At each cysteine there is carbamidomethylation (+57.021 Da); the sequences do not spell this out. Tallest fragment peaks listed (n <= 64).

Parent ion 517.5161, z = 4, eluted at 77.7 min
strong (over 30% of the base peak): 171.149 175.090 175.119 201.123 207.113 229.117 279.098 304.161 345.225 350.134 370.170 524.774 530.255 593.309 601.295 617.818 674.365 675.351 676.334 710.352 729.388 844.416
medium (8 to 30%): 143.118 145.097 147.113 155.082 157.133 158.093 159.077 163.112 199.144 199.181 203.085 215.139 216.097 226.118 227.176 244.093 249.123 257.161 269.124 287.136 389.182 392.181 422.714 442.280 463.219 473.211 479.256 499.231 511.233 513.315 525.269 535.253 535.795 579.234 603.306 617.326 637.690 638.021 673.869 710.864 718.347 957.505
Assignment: TGGATFLAYDLIDKAPEER
ID confidence: almost certain, 99%
Competing matches: nothing close
Calculated mass: 2066.0320 Da
Error: +1.6 ppm
Intensity explained: 42%
Cleavages seen: 14 of 18
Order not fixed by the main ion series: T1-G2, T5-F6, A8-Y9, P16-E17
Fragment annotation: 158.093 = y1-NH3, 159.077 = b2, 175.119 = y1, 216.097 = b3, 269.124 = b4-H2O, 287.136 = b4, 304.161 = y2, 350.134 = int. AYD, 370.170 = b5-H2O, 392.181 = int. YDL, 422.714 = y7²⁺, 463.219 = int. LAYD, 479.256 = y8²⁺, 530.255 = y4, 535.253 = b6, 535.795 = y9²⁺, 593.309 = y10²⁺, 601.295 = y5, 710.352 = y12²⁺, 729.388 = y6, 844.416 = y7, 957.505 = y8

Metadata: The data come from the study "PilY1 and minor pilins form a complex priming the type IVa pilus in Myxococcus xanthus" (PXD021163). Species: Myxococcus xanthus DK 1622. The peptides result from digestion with trypsin. Instrument | Q Exactive.